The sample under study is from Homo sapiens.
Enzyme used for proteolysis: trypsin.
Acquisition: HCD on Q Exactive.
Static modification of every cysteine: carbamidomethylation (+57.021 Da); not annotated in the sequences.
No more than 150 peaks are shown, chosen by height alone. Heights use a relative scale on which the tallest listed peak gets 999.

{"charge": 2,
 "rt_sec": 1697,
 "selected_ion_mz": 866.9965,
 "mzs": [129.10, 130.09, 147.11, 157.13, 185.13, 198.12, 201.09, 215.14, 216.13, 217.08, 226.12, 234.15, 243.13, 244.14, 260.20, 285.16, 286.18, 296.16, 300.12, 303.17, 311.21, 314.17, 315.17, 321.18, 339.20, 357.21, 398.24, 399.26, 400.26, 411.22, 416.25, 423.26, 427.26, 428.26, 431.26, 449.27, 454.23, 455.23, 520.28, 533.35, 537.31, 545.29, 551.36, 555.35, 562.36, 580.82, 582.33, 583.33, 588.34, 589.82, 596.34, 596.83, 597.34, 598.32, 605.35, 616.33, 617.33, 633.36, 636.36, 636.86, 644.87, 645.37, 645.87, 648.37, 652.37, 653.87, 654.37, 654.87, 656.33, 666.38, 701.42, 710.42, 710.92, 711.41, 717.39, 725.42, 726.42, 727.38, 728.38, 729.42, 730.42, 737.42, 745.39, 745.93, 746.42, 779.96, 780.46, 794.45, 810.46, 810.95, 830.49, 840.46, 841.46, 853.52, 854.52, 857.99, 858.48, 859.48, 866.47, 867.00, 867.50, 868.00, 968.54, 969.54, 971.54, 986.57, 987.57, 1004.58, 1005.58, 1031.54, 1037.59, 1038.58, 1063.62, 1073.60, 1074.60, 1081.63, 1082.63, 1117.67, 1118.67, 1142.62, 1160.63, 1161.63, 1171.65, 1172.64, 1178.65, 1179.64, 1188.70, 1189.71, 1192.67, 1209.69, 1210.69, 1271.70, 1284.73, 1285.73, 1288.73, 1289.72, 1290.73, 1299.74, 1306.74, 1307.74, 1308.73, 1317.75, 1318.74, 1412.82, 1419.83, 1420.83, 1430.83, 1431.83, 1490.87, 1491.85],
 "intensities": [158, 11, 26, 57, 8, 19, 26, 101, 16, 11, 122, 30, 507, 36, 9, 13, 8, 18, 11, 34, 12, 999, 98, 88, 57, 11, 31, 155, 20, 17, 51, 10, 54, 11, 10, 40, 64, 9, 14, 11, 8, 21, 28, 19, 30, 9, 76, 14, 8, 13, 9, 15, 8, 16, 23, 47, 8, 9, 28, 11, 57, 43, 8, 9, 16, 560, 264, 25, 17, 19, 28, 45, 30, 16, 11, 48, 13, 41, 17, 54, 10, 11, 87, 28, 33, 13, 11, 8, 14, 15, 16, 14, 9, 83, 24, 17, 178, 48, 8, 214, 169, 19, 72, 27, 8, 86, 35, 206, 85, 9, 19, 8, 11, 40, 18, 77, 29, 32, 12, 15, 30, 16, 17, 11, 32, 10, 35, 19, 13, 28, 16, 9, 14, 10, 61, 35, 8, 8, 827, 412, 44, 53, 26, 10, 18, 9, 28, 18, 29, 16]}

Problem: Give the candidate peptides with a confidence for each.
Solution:
1. IEAIPQIDKYLKSSK [99%]

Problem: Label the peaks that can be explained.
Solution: 129.10 y1-18, 130.09 y1-17, 147.11 y1, 157.13 internal-AI-28, 185.13 internal-AI, 198.12 internal-PQ-28, 201.09 internal-EA, 215.14 a2, 216.13 y2-18, 226.12 internal-PQ, 234.15 y2, 243.13 b2, 244.14 b2 isotope, 286.18 a3, 296.16 b3-18, 303.17 y3-18, 314.17 b3, 315.17 b3 isotope, 321.18 y3, 339.20 internal-IPQ, 357.21 internal-IDK, 399.26 a4, 400.26 a4 isotope, 411.22 internal-EAIP, 416.25 internal-LKSS, 427.26 b4, 428.26 b4 isotope, 431.26 y4-18, 449.27 y4, 454.23 internal-PQID, 455.23 internal-PQID isotope, 520.28 internal-IDKY, 533.35 internal-KYLK, 562.36 y5, 582.33 internal-PQIDK, 583.33 internal-PQIDK isotope, 596.34 y10-18(2+), 596.83 y10-17(2+), 597.34 y10-17(2+) isotope, 605.35 y10(2+), 644.87 y11-18(2+), 645.37 y11-18(2+) isotope, 645.87 y11-18(2+) 2nd isotope, 652.37 b6, 653.87 y11(2+), 654.37 y11(2+) isotope, 654.87 y11(2+) 2nd isotope, 710.42 y12(2+), 710.92 y12(2+) isotope, 725.42 y6, 737.42 y13-17(2+), 745.39 internal-PQIDKY, 745.93 y13(2+), 810.46 y14(2+), 810.95 y14(2+) isotope, 853.52 y7, 854.52 y7 isotope, 857.99 parent-18(2+), 867.00 parent(2+), 867.50 parent(2+) isotope, 868.00 parent(2+) 2nd isotope, 968.54 y8, 969.54 y8 isotope, 1063.62 y9-18, 1081.63 y9, 1082.63 y9 isotope, 1192.67 y10-17, 1209.69 y10, 1210.69 y10 isotope, 1284.73 b11, 1285.73 b11 isotope, 1288.73 y11-18, 1306.74 y11, 1307.74 y11 isotope, 1412.82 b12, 1419.83 y12, 1420.83 y12 isotope, 1490.87 y13

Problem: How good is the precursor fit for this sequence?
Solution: Since the calculated m/z is 866.9958, the error works out to +0.8 ppm.